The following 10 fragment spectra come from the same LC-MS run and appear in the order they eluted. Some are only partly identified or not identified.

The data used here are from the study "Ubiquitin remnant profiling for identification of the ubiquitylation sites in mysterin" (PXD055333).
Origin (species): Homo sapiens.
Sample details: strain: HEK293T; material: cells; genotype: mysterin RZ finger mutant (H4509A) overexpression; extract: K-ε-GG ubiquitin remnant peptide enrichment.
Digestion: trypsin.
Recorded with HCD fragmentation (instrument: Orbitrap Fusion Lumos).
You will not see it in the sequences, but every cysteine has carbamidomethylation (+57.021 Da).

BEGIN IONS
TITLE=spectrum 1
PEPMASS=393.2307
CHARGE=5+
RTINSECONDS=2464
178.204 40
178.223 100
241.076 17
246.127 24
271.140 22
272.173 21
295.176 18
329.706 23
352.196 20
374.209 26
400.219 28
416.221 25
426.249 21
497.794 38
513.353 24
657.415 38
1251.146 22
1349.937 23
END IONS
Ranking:
1. KAAEVLNK(gg)HSLSGRPLK (prob. 65%)
2. K(gg)AAEVLNKHSLSGRPLK (prob. 25%)
Fragment annotation under the best match: {"400.219": "b4", "497.794": "y9(2+)", "513.353": "y4", "657.415": "y6"}

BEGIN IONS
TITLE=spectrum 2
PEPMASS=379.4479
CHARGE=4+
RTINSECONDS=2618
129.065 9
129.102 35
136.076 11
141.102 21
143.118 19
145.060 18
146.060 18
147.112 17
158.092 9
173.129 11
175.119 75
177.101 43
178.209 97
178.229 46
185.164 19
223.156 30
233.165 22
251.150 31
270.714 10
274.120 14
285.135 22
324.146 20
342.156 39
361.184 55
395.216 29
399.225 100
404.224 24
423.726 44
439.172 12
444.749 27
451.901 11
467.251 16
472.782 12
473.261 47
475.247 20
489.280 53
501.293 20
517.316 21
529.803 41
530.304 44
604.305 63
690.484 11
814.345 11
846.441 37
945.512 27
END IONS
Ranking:
1. DGFHLVK(gg)DKADR (prob. 99%)
Mods: a diglycine remnant of ubiquitin on K7
Formula: C65H103N21O21
Fragment annotation: {"145.060": "a2", "158.092": "y1-17", "175.119": "y1", "223.156": "internal-HL-28", "251.150": "internal-HL", "285.135": "internal-FH", "342.156": "internal-GFH", "361.184": "y3", "399.225": "y9(3+)", "423.726": "y6(2+)", "439.172": "b4-18", "467.251": "y11(3+)", "473.261": "y7(2+)", "489.280": "y4", "529.803": "y8(2+)", "530.304": "y8(2+) isotope", "604.305": "y5", "846.441": "y6", "945.512": "y7"}

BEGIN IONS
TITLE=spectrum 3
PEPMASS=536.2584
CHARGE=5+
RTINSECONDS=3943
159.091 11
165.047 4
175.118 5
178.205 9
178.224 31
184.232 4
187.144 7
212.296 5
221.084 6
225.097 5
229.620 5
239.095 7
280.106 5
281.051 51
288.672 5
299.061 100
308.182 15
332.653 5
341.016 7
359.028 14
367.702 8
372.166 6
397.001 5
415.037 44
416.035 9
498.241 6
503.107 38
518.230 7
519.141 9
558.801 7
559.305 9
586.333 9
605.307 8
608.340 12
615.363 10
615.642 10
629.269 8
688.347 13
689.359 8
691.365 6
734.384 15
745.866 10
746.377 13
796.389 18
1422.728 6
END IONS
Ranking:
1. SHFEQWGTLTDCVVMRDPNTKR (prob. 90%)
Mods: only the fixed ones
Formula: C114H177N35O36S2
Fragment annotation: {"159.091": "immonium W", "175.118": "y1", "225.097": "b2", "308.182": "y5(2+)", "372.166": "b3", "558.801": "y9(2+)", "559.305": "y9(2+) isotope", "608.340": "y10(2+)", "615.363": "y5", "629.269": "b5", "688.347": "y11(2+)", "745.866": "y12(2+)", "796.389": "y13(2+)"}

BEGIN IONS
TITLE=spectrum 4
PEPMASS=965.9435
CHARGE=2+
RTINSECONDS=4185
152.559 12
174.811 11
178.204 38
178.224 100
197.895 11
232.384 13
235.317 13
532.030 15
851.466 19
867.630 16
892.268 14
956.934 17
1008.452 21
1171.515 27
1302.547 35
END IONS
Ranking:
1. K(gg)GTDIMYTGTLDCWR (prob. 60%)
2. anything else (prob. 40%)
Fragment annotation: {"956.934": "p-18(2+)", "1008.452": "y8", "1171.515": "y9", "1302.547": "y10"}

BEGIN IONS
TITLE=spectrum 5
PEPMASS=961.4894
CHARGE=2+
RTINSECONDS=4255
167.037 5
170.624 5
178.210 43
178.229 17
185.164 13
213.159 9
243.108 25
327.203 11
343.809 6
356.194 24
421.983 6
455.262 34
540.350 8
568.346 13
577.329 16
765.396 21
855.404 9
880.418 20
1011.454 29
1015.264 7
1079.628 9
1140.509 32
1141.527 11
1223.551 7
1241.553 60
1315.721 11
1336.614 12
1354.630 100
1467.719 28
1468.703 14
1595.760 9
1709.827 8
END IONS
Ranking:
1. VINQILTEMDGMSTK(gg)K (prob. 98%)
Mods: a diglycine remnant of ubiquitin on K15
Formula: C80H140N22O28S2
Fragment annotation: {"185.164": "a2", "213.159": "b2", "243.108": "internal-NQ", "327.203": "b3", "356.194": "internal-INQ", "455.262": "b4", "540.350": "a5", "568.346": "b5", "577.329": "y4", "765.396": "y6", "855.404": "y14(2+)", "880.418": "y7", "1011.454": "y8", "1140.509": "y9", "1223.551": "y10-18", "1241.553": "y10", "1336.614": "y11-18", "1354.630": "y11", "1467.719": "y12", "1595.760": "y13", "1709.827": "y14"}

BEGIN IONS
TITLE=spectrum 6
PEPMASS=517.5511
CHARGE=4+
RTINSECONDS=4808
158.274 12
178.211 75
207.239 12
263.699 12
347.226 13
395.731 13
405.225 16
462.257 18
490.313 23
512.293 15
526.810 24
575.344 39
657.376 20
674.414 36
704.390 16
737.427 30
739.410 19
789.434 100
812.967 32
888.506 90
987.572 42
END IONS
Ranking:
1. VGSAKPGLQK(gg)VVDVLDSIK (prob. 80%)
2. VGSAK(gg)PGLQKVVDVLDSIK (prob. 10%)
Fragment annotation under the best match: {"347.226": "y3", "462.257": "y4", "575.344": "y5", "657.376": "y6-17", "674.414": "y6", "737.427": "internal-PGLQK(gg)V", "789.434": "y7", "812.967": "y14(2+)", "888.506": "y8", "987.572": "y9"}

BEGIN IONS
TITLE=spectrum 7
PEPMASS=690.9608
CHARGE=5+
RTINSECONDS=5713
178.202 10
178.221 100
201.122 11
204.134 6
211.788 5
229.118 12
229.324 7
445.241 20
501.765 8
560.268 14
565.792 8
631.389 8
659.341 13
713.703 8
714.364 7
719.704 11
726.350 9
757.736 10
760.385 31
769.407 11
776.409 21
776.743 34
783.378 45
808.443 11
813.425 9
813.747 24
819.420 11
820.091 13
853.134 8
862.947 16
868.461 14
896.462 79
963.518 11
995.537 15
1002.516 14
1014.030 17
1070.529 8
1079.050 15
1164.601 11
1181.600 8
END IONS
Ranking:
1. VIHDNFGIVEGLMTTVHAITATQK(gg)TVDGPSGK (prob. 90%)
Mods: a diglycine remnant of ubiquitin on K24
Formula: C150H244N42O49S
Fragment annotation: {"201.122": "internal-TV", "204.134": "y2", "229.118": "internal-VE", "445.241": "y5", "501.765": "y9(2+)", "560.268": "y6", "565.792": "y10(2+)", "659.341": "y7", "719.704": "y20(3+)", "726.350": "b6", "760.385": "y8", "776.409": "y22(3+)", "776.743": "y22(3+) isotope", "783.378": "b7", "819.420": "y23(3+)", "862.947": "y16(2+)", "896.462": "b8", "995.537": "b9", "1002.516": "y9", "1070.529": "y20-17(2+)", "1079.050": "y20(2+)", "1181.600": "b11"}

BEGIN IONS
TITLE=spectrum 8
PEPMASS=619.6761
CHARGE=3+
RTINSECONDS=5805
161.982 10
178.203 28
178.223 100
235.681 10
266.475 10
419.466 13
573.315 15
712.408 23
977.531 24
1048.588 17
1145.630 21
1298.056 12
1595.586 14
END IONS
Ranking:
1. GLK(gg)EGIPALDNFLDKL (prob. 60%)
2. anything else (prob. 40%)
Fragment annotation: {"573.315": "y10(2+)", "712.408": "b6", "977.531": "y8", "1048.588": "y9", "1145.630": "y10"}

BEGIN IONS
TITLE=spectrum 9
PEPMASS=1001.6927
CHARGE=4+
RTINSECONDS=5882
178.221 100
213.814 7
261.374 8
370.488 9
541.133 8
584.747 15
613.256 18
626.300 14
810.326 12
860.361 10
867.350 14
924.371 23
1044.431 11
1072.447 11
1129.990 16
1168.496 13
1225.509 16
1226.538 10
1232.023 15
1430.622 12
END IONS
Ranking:
1. GIGMGNIGPAGMGMEGIGFGINK(gg)MGGMEGPFGGGMENM(ox)GR (prob. 35%)
2. GIGMGNIGPAGMGMEGIGFGINK(gg)MGGMEGPFGGGM(ox)ENMGR (prob. 25%)
3. anything else (prob. 40%)
Fragment annotation under the best match: {"584.747": "y11(2+)", "613.256": "y12(2+)", "626.300": "b7-17", "810.326": "y7", "867.350": "y8", "924.371": "y9", "1168.496": "y11", "1225.509": "y12", "1226.538": "b14-18", "1430.622": "b16"}

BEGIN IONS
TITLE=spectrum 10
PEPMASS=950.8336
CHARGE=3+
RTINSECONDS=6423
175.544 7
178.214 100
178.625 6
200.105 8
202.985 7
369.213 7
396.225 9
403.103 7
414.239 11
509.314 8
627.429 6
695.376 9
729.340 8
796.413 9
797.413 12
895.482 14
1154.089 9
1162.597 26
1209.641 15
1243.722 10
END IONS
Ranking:
1. QATLIPDEVFDAVK(gg)SNIVTSINFSK (prob. 90%)
Mods: a diglycine remnant of ubiquitin on K14
Formula: C127H204N32O42
Fragment annotation: {"200.105": "b2", "396.225": "b4-18", "414.239": "b4", "509.314": "b5-18", "695.376": "y6", "796.413": "y7", "895.482": "y8", "1154.089": "y20-17(2+)", "1162.597": "y20(2+)", "1209.641": "y11"}